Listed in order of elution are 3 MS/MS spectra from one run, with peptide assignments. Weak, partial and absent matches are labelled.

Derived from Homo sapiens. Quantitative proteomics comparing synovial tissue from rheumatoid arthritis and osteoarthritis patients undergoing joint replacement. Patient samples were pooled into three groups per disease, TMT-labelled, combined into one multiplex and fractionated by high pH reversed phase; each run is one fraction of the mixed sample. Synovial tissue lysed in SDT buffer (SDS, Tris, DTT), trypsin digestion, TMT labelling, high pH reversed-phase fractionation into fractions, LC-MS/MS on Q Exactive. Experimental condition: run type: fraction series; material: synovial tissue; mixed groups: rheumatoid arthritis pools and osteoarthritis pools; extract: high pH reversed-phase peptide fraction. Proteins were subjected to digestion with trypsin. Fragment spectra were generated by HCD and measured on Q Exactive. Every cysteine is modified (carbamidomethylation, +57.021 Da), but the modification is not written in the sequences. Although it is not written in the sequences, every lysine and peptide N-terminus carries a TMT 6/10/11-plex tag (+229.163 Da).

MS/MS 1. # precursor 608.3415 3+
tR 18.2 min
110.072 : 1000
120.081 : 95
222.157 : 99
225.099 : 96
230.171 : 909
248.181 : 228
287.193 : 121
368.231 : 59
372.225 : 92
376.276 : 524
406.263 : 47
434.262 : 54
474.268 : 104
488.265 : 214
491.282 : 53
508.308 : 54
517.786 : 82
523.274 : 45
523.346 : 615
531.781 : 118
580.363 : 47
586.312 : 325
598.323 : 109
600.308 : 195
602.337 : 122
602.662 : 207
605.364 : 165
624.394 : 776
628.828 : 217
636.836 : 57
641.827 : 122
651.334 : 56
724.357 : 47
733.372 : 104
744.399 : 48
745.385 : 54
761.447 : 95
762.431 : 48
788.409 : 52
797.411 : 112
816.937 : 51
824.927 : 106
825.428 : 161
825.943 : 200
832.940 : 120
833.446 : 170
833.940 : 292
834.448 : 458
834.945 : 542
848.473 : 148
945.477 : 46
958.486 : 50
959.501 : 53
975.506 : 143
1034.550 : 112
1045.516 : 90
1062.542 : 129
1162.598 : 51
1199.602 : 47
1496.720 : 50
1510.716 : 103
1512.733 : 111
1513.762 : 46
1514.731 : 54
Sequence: no confident match

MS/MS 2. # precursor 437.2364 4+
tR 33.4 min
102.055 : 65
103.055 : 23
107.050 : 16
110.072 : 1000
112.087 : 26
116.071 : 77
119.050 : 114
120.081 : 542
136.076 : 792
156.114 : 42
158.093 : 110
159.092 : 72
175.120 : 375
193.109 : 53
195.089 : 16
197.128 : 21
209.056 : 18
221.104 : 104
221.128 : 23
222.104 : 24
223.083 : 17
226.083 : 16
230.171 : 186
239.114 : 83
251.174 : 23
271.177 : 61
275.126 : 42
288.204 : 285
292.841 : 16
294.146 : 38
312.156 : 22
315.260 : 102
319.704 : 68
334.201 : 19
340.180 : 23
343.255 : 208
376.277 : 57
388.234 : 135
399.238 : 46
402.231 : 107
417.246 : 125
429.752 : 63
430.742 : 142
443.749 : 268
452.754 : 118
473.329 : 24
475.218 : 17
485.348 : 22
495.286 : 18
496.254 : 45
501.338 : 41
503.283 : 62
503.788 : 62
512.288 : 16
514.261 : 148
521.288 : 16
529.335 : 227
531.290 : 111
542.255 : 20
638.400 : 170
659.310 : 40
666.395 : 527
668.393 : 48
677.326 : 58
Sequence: unknown

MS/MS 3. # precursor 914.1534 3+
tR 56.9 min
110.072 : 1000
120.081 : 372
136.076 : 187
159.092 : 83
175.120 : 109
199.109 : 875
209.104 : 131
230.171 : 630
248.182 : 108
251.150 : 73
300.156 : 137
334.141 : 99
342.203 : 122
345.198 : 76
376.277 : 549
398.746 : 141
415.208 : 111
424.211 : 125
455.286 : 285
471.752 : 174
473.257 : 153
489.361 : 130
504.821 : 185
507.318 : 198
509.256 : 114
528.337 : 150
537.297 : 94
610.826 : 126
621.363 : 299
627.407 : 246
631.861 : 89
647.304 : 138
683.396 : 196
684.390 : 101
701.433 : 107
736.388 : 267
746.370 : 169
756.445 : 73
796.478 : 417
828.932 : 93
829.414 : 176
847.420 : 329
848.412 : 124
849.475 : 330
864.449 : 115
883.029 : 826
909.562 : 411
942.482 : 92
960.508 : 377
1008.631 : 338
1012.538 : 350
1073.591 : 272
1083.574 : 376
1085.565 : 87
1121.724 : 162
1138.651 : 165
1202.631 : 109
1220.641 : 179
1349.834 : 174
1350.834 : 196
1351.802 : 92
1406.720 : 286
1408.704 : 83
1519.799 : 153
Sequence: no confident match